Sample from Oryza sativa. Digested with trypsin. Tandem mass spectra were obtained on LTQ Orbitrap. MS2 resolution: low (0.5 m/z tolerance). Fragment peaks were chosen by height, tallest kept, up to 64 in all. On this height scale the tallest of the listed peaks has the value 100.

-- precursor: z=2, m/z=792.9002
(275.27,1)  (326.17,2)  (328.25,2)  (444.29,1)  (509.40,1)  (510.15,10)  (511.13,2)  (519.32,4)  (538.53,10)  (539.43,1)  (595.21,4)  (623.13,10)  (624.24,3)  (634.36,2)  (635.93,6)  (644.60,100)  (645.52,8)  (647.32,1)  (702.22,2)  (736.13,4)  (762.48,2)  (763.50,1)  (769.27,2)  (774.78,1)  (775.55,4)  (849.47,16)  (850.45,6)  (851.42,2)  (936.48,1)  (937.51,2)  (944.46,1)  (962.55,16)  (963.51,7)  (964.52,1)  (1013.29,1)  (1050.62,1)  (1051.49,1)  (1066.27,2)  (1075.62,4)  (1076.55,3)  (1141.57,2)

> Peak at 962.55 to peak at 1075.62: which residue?
Gap of 113.07 observed, consistent with residue mass 113.08 for leucine or isoleucine (L/I).

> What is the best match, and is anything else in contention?
(pyro)-QADPDILSQDMLKK 99%

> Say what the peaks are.
b5 = 510.15, b5 13C = 511.13, y4 = 519.32, y9^2+ = 538.53, a6 = 595.21, b6 = 623.13, b6 13C = 624.24, y5 = 634.36, y11^2+ = 644.60, y6 = 762.48, y6 13C = 763.50, y7 = 849.47, y7 13C = 850.45, y8 = 962.55, y8 13C = 963.51, y9 = 1075.62, y9 13C = 1076.55

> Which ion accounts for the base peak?
The peak at m/z 644.60 is the ion y11^2+, which here means the last 11 residues (PDILSQDMLKK), charge 2+.

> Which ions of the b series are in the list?
b5 and b6.

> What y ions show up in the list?
y4, y5, y6, y7, y8, y9 and y11.